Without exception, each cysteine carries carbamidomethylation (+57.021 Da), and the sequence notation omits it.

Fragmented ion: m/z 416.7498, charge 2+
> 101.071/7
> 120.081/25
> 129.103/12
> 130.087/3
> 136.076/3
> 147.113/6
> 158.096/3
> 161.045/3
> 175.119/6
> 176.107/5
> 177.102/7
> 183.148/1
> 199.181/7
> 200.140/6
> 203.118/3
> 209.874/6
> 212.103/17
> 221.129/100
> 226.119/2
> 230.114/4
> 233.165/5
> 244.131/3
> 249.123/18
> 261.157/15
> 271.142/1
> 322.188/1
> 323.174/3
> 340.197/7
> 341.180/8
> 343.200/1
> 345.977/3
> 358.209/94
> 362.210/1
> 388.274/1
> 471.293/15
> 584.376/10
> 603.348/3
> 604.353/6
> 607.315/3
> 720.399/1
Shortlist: {"TFIIPNK": "99%"}
PTMs: none | Calculated mass: 831.4854 Da | Share of listed intensity explained: 78% | Bonds covered: 5 of 6 | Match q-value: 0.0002 | Order taken from the database: T1-F2
Annotated peaks: 147.113 is y1, 261.157 is y2, 358.209 is y3, 471.293 is y4, 584.376 is y5, 249.123 is b2, 362.210 is b3, 129.103 is y1-18, 130.087 is y1-17, 244.131 is y2-17, 340.197 is y3-18, 341.180 is y3-17, 221.129 is a2, 212.103 is internal-PN, 120.081 is imm(F)

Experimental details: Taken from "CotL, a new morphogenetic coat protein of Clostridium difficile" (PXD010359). This one is from Clostridioides difficile 630. Sample conditions: strain: 630; material: spores; extract: total spore proteins, urea 8 M. Protease used: trypsin. The instrument was Q Exactive HF, and the fragmentation method was HCD.